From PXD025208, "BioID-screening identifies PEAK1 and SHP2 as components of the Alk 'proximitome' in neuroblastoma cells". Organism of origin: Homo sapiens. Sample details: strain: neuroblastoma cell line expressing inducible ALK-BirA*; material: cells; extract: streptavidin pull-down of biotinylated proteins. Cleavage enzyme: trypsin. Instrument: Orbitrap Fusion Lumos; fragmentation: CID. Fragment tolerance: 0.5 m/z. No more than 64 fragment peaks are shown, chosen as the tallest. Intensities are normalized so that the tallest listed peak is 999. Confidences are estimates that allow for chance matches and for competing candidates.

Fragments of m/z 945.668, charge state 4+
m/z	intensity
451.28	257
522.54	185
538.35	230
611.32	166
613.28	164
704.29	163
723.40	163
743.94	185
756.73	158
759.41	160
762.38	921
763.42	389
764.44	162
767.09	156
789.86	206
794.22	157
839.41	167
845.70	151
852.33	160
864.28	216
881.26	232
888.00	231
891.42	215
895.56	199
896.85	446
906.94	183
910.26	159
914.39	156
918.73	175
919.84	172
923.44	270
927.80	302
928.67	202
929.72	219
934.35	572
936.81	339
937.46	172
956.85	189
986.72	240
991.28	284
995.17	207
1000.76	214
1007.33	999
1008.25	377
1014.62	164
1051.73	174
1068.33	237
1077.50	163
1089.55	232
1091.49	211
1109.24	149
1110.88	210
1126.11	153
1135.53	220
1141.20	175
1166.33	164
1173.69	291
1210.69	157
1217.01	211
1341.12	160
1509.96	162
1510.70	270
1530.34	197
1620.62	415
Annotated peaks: y6 723.40; b5 762.38; b5 M+1 763.42; y7 794.22; y8-17 864.28; y8 881.26; y17(2+) 1007.33; b8 1089.55; y19(2+) 1135.53; y20(2+) or b18(2+) 1217.01; b20-18(2+) 1341.12; y25(2+) 1509.96; b11 1510.70; b12-18 1620.62
Candidates, best first:
#1 [TMTpro]-LSGAEPDDEEYQEFEEM[Oxidation]LEHAESAQDFASR | good, 90%
Elemental formula: C154[13C]7H236N38[15N]2O63S | Matched intensity: 31% | Backbone bonds with an ion: 7 of 29 | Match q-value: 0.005 | Order not fixed by the main ion series: L1-E5, P6-D8, E9-Y11, Q12-E13, F14-E22, Q25-R30